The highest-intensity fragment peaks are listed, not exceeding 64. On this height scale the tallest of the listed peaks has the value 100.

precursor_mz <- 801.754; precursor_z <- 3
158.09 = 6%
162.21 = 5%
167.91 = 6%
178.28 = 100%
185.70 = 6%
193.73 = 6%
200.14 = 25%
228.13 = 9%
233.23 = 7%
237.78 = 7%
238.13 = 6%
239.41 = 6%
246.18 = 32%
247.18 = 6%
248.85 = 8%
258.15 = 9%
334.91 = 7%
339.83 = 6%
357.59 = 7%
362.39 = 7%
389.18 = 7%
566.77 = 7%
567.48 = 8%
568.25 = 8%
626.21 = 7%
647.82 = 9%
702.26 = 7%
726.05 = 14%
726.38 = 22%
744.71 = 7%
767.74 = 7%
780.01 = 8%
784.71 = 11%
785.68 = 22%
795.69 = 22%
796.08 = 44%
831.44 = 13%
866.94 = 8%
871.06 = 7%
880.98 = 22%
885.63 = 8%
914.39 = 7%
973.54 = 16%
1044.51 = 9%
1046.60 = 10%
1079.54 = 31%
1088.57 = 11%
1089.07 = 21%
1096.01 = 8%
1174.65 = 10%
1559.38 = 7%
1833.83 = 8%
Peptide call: NLDDGKVDSVSVQPVRGVYEVK (0.90)
PTMs: none; Molecular formula: C104H171N29O36; Theoretical neutral mass: 2402.2442 Da; Bonds covered: 7 of 21; Protein: ATP-dependent zinc metalloprotease FtsH (ftsH, P37476); Residues: 43-64; Species: Bacillus subtilis; Measured neutral mass: 2402.240 Da
Fragment matches: 200.14 is a2+; 228.13 is b2+; 246.18 is y2+; 726.05 is y20+++; 726.38 is y20+++ M+1; 796.08 is p-NH3+++; 831.44 is y15++; 880.98 is y16++; 973.54 is y18++; 1046.60 is y9+; 1079.54 is b20++; 1088.57 is y20++; 1089.07 is y20++ M+1; 1174.65 is y10+

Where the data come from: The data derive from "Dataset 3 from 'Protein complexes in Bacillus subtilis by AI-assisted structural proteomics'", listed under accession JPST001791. The specimen is from Bacillus subtilis subsp. subtilis str. 168. The protease used was trypsin. Mass spectrometer: Orbitrap Fusion Lumos.